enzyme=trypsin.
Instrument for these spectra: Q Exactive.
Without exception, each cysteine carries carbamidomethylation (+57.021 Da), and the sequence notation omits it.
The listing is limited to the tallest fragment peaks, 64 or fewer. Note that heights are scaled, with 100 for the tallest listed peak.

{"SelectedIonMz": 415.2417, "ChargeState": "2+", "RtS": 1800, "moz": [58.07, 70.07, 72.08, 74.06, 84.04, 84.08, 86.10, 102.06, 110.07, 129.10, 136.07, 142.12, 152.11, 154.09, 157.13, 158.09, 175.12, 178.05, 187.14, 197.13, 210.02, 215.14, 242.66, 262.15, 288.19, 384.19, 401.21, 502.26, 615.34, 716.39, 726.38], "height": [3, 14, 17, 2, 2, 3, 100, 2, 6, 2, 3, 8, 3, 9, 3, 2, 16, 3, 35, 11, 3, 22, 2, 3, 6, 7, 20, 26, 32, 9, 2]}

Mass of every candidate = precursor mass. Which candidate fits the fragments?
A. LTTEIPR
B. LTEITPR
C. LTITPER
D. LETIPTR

C
b and y ions matched: 4 for A, 4 for B, 6 for C and 2 for D.

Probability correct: 99%
Peak assignments: 86.10 is immonium L/I; 187.14 is a(2); 615.34 is y(5); 502.26 is y(4); 215.14 is b(2); 401.21 is y(3); 175.12 is y(1); 70.07 is immonium P; 197.13 is b(2)-H2O; 716.39 is y(6); 384.19 is y(3)-NH3; 74.06 is immonium T; 158.09 is y(1)-NH3; 102.06 is immonium E; 84.04 is immonium E-H2O